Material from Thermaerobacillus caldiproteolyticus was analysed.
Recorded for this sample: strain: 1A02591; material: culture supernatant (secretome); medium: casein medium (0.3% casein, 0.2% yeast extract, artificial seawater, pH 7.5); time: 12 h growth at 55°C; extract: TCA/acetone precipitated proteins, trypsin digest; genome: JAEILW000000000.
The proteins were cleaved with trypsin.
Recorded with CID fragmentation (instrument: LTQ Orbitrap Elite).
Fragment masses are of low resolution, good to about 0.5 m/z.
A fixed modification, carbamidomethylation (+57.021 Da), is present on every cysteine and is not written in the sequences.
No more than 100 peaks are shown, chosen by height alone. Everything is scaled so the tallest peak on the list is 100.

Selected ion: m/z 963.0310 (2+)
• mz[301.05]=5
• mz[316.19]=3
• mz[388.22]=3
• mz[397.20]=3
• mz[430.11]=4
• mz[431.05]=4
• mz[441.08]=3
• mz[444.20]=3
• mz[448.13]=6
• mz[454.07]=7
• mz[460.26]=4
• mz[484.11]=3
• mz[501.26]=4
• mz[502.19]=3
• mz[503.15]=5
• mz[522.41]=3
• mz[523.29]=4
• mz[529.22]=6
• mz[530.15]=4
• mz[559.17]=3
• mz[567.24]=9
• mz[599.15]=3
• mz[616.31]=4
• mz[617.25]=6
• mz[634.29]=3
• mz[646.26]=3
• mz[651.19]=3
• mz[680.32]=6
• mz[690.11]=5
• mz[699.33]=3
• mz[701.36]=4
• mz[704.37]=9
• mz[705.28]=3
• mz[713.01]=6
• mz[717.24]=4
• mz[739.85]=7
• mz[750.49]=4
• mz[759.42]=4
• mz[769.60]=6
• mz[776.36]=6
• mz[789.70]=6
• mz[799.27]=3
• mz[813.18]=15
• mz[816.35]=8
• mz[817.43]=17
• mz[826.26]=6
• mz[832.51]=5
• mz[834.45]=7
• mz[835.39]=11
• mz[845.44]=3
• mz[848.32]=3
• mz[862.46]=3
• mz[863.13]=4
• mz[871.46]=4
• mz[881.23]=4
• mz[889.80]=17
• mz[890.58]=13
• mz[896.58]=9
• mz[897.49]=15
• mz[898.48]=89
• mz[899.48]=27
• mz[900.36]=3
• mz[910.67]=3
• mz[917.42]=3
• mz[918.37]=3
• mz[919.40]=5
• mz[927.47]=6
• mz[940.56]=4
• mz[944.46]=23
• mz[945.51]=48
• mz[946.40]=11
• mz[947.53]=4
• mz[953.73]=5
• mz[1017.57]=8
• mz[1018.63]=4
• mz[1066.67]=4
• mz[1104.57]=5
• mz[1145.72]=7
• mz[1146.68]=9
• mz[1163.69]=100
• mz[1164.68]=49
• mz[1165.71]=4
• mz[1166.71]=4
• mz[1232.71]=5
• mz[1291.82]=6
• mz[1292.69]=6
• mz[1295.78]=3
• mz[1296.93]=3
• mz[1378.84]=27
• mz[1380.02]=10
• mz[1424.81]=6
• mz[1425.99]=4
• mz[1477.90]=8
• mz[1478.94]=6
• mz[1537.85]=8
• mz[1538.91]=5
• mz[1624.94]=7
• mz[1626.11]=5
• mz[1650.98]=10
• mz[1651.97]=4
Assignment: NSVFVSKPGLHEEILQK [0.99]
Precursor error: +2.9 ppm
Intensity explained: 47%
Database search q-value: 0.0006
From protein: inositol-phosphate phosphatase (HNR31_000908, A0A7V9Z548)
Protein positions: 244-260
Organism: Thermaerobacillus caldiproteolyticus
Order not shown by the fragments: N1-V3, G9-L10, Q16-K17
Fragment assignments: 388.22 (y3); 616.31 (b6-H2O); 634.29 (b6); 759.42 (y6); 813.18 (y14++); 896.58 (y7); 898.48 (b9-H2O); 1066.67 (y9); 1145.72 (y10-H2O); 1146.68 (y10-NH3); 1163.69 (y10); 1164.68 (y10 M+1); 1166.71 (b11); 1291.82 (y11); 1292.69 (y11 M+1); 1295.78 (b12); 1296.93 (b12 M+1); 1378.84 (y12); 1380.02 (y12 M+1); 1424.81 (b13); 1425.99 (b13 M+1); 1477.90 (y13); 1478.94 (y13 M+1); 1537.85 (b14); 1538.91 (b14 M+1); 1624.94 (y14); 1626.11 (y14 M+1); 1650.98 (b15); 1651.97 (b15 M+1)